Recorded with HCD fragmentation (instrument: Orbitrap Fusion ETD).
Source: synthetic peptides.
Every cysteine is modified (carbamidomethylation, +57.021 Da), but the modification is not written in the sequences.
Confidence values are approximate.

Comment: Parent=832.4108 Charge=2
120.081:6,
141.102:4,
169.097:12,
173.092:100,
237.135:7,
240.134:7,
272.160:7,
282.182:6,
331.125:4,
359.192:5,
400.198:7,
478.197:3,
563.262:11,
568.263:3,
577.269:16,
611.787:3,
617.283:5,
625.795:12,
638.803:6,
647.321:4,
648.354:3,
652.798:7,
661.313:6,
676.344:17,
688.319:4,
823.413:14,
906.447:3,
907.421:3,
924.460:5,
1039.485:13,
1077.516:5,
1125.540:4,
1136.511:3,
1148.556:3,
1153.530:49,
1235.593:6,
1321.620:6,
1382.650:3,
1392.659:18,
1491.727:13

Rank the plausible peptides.
VHYYIFTDNPAAVPG (99%)

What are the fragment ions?
120.08: Imm-F, 141.10: int(PA-CO), 169.10: int(PA), 173.09: y(2), 237.14: b(2), 240.13: int(PAA), 272.16: y(3), 331.13: int(TDN), 400.20: b(3), 478.20: int(FTDN), 563.26: b(4), 568.26: b(9)-H2O²⁺, 577.27: b(9)²⁺, 617.28: b(10)-NH3²⁺, 625.80: b(10)²⁺, 648.35: a(5), 652.80: b(11)-NH3²⁺, 661.31: b(11)²⁺, 676.34: b(5), 688.32: b(12)-NH3²⁺, 823.41: b(6), 906.45: b(7)-H2O, 924.46: b(7), 1039.49: b(8), 1125.54: a(9), 1136.51: b(9)-NH3, 1153.53: b(9), 1321.62: b(11), 1392.66: b(12), 1491.73: b(13)

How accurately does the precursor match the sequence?
Taking 832.4094 as the calculated m/z, the error equals +1.7 ppm.

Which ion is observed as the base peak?
m/z 173.092 is assigned as y(2), that is, the last 2 residues (PG), charge 1+.

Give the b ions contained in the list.
b2, b3, b4, b5, b6, b7, b8, b9, b10, b11, b12 and b13.